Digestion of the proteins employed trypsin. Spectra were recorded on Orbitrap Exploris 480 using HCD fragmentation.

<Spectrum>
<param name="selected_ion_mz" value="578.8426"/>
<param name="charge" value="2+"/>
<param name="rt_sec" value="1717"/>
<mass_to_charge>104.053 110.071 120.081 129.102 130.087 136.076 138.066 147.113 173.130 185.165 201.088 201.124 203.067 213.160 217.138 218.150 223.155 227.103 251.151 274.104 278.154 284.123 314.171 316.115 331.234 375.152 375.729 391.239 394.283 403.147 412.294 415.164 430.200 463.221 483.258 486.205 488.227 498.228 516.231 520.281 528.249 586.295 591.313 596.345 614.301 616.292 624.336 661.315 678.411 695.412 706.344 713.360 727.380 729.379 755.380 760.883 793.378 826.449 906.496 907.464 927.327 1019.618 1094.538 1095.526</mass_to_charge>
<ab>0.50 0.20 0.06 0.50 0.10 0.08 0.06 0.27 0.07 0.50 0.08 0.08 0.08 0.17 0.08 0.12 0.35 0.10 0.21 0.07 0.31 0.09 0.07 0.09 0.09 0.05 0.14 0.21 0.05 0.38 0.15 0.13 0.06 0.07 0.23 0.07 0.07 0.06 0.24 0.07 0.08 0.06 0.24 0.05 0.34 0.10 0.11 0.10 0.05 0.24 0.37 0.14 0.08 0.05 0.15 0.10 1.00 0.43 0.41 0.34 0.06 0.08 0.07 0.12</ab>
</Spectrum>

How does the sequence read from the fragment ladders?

Given a precursor m/z of 578.8426 and a charge of 2+, the neutral mass equals 1155.671 Da.

The y series is read from the C-terminus and starts from water plus a proton (19.018):
y1 147.113: +128.095 = K
y2 218.150: +71.037 = A
y3 331.234: +113.084 = L/I
y? 678.411: +347.177 = a gap of unknown composition
y? 1019.618: +341.207 = a gap of unknown composition
Between the last y ion and the whole peptide (MH+): 137.06 = H

b ladder as read from the N-terminus, with a proton (1.007) as the base:
b2 251.151: +250.144 = a mass that would fit H + L/I
b? 713.360: +462.209 = a gap of unknown composition
b? 826.449: +113.089 = L/I
From the final b ion to the full peptide (MH+, water subtracted): 312.22 = possibly R + R

From b 251.151, y 1019.618 and the neutral mass: 113.08 = L/I
From b 251.151, y 678.411 and the neutral mass: 228.12 = a mass that would fit D + L/I, or E + V
From b 713.360, y 678.411 and the neutral mass: 234.09 = a mass that would fit A + Y, or F + S, or M(+15.99) + S

That gives HL[228.12 Da][234.09 Da]LLAK; these steps do not settle the rest. Read L as L or I.

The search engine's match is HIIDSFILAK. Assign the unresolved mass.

- ID: calculated 228.111, observed 228.12
- SF: calculated 234.100, observed 234.09
Peptide mass: 1155.665 Da (calculated).

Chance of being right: 99%
Fragment assignments:
ion	m/z
imm(H)	110.071
imm(F)	120.081
y1-18	129.102
y1-17	130.087
y1	147.113
y2-17	201.124
y2	218.150
a2	223.155
b2	251.151
y3	331.234
y6	678.411
b6	713.360
b7	826.449
y9	1019.618